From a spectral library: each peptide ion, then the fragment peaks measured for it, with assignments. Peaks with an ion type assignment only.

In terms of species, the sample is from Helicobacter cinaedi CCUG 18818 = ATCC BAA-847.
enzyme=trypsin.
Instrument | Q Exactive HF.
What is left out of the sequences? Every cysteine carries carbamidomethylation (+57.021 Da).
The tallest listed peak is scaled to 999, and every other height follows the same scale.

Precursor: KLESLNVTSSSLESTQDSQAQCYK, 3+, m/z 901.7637
101.071[104] [immonium Q], 129.102[404] [y1-H2O], 130.087[129] [y1-NH3], 136.074[72] [immonium Y], 147.113[286] [y1], 173.128[146] [int SL-CO], 201.123[108] [int SL], 243.133[168] [int LE],
244.095[138] [int QD], 310.176[229] [y2], 330.167[101] [int LES], 392.732[106] [b7^2+], 470.205[744] [y3], 553.338[143] [b5-H2O], 555.237[164] [y9-H2O^2+], 580.259[114] [y4-H2O],
581.239[267] [y4-NH3], 598.266[400] [y4], 669.305[542] [y5], 685.391[173] [b6], 756.462[146] [a7], 784.455[473] [b7], 797.370[113] [y6], 884.383[999] [y7],
885.504[156] [b8], 954.523[117] [b9-H2O], 972.548[118] [b9], 999.422[662] [y8], 1059.565[129] [b10], 1110.460[206] [y9-NH3], 1127.481[265] [y9], 1146.600[280] [b11],
1228.526[261] [y10], 1241.654[110] [b12-H2O], 1259.674[178] [b12], 1315.545[356] [y11], 1444.589[166] [y12]
Assignment confidence: 99%

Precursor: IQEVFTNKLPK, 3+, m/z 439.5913
102.055[330] [immonium E], 120.081[869] [immonium F], 129.102[999] [y1-H2O], 130.087[437] [y1-NH3], 147.113[601] [y1], 226.155[185] [y2-H2O], 242.150[160] [b2], 244.166[725] [y2],
424.257[171] [y7^2+], 593.829[141] [y10-NH3^2+], 700.439[249] [y6], 814.405[449] [b7-H2O], 847.504[224] [y7]
Assignment confidence: 99%

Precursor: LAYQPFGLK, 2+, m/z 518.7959
101.071[33] [immonium Q], 120.081[263] [immonium F], 129.102[98] [y1-H2O], 130.086[37] [y1-NH3], 136.076[952] [immonium Y], 147.113[84] [y1], 157.134[348] [a2], 185.128[189] [b2],
207.113[65] [int AY-CO], 217.134[50] [int PF-CO], 226.118[18] [int QP], 235.108[36] [int AY], 245.129[49] [int PF], 260.197[36] [y2], 292.129[166] [int YQ], 302.150[147] [int PFG],
317.218[117] [y3], 348.192[31] [b3], 363.166[28] [int AYQ], 373.187[15] [int QPF], 415.235[123] [int PFGL], 464.287[96] [y4], 561.339[999] [y5], 672.374[215] [y6-NH3],
689.395[33] [y6], 852.462[278] [y7], 923.500[194] [y8]
Assignment confidence: 99%

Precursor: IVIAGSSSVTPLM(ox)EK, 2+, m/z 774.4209
129.103[149] [y1-H2O], 130.086[53] [y1-NH3], 147.113[68] [y1], 157.133[73] [int IA-CO], 185.129[150] [int IA], 185.165[590] [a2], 201.123[63] [int VT], 213.160[999] [b2],
242.150[93] [int IAG], 284.197[72] [int VIA], 326.244[219] [b3], 329.184[54] [int IAGS], 341.218[73] [int VIAG], 359.194[47] [y3-CH4SO], 397.281[54] [b4], 423.188[143] [y3],
487.223[39] [int PLM(ox)E], 569.328[324] [y5-CH4SO], 633.328[683] [y5], 670.378[115] [y6-CH4SO], 734.376[367] [y6], 769.442[50] [y7-CH4SO], 833.440[89] [y7], 856.473[77] [y8-CH4SO],
920.470[137] [y8], 943.512[100] [y9-CH4SO], 1007.516[151] [y9], 1087.562[223] [y11-CH4SO], 1094.542[93] [y10], 1133.540[60] [y11-H2O], 1151.561[318] [y11], 1158.604[195] [y12-CH4SO],
1222.596[278] [y12], 1271.681[82] [y13-CH4SO], 1335.687[78] [y13]
Assignment confidence: 99%

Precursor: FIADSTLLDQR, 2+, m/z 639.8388
120.081[629] [immonium F], 129.112[10] [immonium R], 157.133[33] [int IA-CO], 158.093[13] [y1-NH3], 175.119[64] [y1], 185.129[16] [int IA], 187.071[14] [int AD], 197.129[12] [int TL-H2O],
215.139[10] [int TL], 233.165[999] [a2], 244.093[17] [int DQ], 261.160[255] [b2], 274.105[13] [int ADS], 285.168[24] [y2-H2O], 286.151[48] [y2-NH3], 300.155[13] [int IAD],
303.178[690] [y2], 332.198[26] [b3], 401.177[25] [y3-NH3], 417.199[18] [int DSTL], 418.204[68] [y3], 447.225[16] [b4], 514.263[20] [y4-NH3], 531.289[90] [y4],
644.373[95] [y5], 745.422[95] [y6], 814.450[15] [y7-H2O], 832.453[400] [y7], 929.470[18] [y8-H2O], 930.456[19] [y8-NH3], 947.479[252] [y8], 1000.505[57] [y9-H2O],
1018.517[954] [y9], 1131.603[37] [y10]
Assignment confidence: 99%

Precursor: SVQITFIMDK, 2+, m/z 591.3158
101.071[123] [immonium Q], 120.081[128] [immonium F], 129.102[87] [y1-H2O], 130.086[62] [y1-NH3], 147.113[124] [y1], 159.113[999] [a2], 187.108[207] [b2], 197.128[76] [int IT-H2O],
214.155[103] [int QI-CO], 215.140[30] [int IT], 221.129[65] [int TF-CO], 228.134[27] [int VQ], 233.164[39] [int FI-CO], 242.150[43] [int QI], 244.129[19] [y2-H2O], 249.124[96] [int TF],
261.160[43] [int FI], 262.140[170] [y2], 315.167[125] [b3], 325.187[44] [int QIT-H2O], 343.200[26] [int QIT], 344.196[81] [int ITF-H2O], 360.161[29] [int IMD], 362.207[96] [int ITF],
393.180[286] [y3], 475.294[21] [int ITFI], 489.261[144] [y8-H2O^2+], 506.265[172] [y4], 653.331[120] [y5], 754.380[299] [y6], 867.464[152] [y7], 978.498[107] [y8-NH3],
995.530[83] [y8]
Assignment confidence: 99%